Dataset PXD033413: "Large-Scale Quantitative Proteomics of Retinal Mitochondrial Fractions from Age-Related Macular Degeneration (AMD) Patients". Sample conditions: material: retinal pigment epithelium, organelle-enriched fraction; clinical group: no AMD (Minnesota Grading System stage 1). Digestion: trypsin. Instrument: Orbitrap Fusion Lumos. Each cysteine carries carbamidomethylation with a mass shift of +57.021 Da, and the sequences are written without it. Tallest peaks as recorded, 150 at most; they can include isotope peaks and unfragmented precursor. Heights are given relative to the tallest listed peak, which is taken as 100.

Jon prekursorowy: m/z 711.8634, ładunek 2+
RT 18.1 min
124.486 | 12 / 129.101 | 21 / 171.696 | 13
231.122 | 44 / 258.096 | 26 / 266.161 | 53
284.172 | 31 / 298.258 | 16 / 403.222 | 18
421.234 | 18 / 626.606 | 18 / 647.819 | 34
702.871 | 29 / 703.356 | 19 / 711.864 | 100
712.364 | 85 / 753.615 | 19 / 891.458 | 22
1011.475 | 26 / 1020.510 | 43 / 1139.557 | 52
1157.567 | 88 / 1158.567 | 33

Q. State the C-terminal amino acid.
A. Lysine (K).

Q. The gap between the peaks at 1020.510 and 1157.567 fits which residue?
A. A residue mass of 137.059, that of histidine (H), matches the observed gap of 137.057.

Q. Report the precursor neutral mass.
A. In daltons, 1421.712, from (m/z − 1.00728) × 2.

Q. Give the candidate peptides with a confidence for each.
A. KHHEEEIVHHK (0.99)

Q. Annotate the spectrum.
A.
* 129.101 = y1-18
* 266.161 = b2
* 284.172 = y2
* 403.222 = b3
* 421.234 = y3
* 647.819 = y10^2+
* 703.356 = precursor-17^2+
* 711.864 = precursor^2+
* 712.364 = precursor^2+ M+1
* 891.458 = y7
* 1020.510 = y8
* 1139.557 = b9
* 1157.567 = y9
* 1158.567 = y9 M+1

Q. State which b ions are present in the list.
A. b2, b3 and b9.

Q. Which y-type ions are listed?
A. y2, y3, y7, y8, y9 and y10.

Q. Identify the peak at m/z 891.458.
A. The m/z 891.458 peak is y7, meaning the last 7 residues (EEIVHHK), charge 1+.